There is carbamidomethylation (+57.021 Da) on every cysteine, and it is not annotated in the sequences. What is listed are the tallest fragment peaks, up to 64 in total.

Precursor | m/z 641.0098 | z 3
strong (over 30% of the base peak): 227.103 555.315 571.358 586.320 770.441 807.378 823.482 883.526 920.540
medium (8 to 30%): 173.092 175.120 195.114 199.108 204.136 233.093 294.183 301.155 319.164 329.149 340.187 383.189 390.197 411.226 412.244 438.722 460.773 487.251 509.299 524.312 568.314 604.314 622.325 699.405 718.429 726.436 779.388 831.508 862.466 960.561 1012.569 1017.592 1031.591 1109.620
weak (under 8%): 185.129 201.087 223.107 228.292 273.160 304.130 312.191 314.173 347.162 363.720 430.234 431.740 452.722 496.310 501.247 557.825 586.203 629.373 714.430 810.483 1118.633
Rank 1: AFGRDPYPPPPPPPFLR (90%)
PTMs: none
Elemental formula: C94H133N23O21
Monoisotopic mass: 1920.0046 Da
Precursor mass error: +1.5 ppm
Explained intensity: 22%
Backbone bonds with an ion: 7 of 16
Observed mass: 1920.008 Da
Fragment matches: 175.120 -> y1 | 629.373 -> y5 | 726.436 -> y6 | 363.720 -> y6²⁺ | 823.482 -> y7 | 412.244 -> y7²⁺ | 920.540 -> y8 | 460.773 -> y8²⁺ | 1017.592 -> y9 | 509.299 -> y9²⁺ | 557.825 -> y10²⁺ | 807.378 -> b7 | 452.722 -> b8²⁺ | 501.247 -> b9²⁺ | 779.388 -> a7
Likely also present: TAPEIALPGLDGK, 2+, precursor 641.36. Ions: 173.092 -> b2 | 204.136 -> y2 | 319.164 -> y3 | 586.320 -> y6 | 699.405 -> y7 | 770.441 -> y8 | 883.526 -> y9 | 1012.569 -> y10 | 1109.620 -> y11

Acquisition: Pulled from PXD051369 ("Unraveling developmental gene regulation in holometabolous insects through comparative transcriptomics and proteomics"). Organism(s): Bombyx mori. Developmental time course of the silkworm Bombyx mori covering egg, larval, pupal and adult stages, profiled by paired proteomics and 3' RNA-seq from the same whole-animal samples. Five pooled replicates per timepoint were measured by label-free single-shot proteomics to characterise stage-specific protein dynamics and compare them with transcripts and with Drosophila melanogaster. Recorded for this sample: material: whole animal; time: pupa, day 3 post-pupation; stage: pupa. The digest was prepared with trypsin. These are HCD spectra acquired on Orbitrap Exploris 480.